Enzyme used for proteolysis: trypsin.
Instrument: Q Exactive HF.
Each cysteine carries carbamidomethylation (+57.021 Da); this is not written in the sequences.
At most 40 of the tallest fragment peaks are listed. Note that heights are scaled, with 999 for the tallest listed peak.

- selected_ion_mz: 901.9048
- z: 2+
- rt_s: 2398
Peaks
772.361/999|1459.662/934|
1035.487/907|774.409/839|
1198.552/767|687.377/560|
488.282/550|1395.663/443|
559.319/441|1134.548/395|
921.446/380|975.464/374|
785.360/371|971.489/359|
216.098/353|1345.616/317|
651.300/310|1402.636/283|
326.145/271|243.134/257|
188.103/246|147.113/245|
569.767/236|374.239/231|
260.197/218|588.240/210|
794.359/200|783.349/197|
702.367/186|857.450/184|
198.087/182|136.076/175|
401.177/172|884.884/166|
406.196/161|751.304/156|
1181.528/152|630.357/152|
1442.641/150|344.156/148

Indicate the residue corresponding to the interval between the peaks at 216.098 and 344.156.
Measured gap 128.058 versus residue mass 128.059: a match to glutamine (Q).

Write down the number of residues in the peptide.
17 residues in total.

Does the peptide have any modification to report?
Yes, it bears oxidation on M9.

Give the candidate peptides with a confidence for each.
1) NTQGGFYNM[+15.9949]SGAANNLK: 90%

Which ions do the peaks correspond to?
imm. Y at 136.076; y1 at 147.113; a2 at 188.103; b2-H2O at 198.087; b2 at 216.098; y2 at 260.197; b3-H2O at 326.145; b3 at 344.156; y3 at 374.239; b4 at 401.177; y4 at 488.282; y5 at 559.319; b6-NH3 at 588.240; y6 at 630.357; y7 at 687.377; b7-NH3 at 751.304; y8 at 774.409; y15-H2O^2 at 785.360; y15^2 at 794.359; y9-CH4SO at 857.450; y9 at 921.446; y10-CH4SO at 971.489; y10 at 1035.487; y11-CH4SO at 1134.548; y11-NH3 at 1181.528; y11 at 1198.552; y12 at 1345.616; y14-CH4SO at 1395.663; y13 at 1402.636; y14-NH3 at 1442.641; y14 at 1459.662

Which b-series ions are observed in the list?
b2, b3 and b4.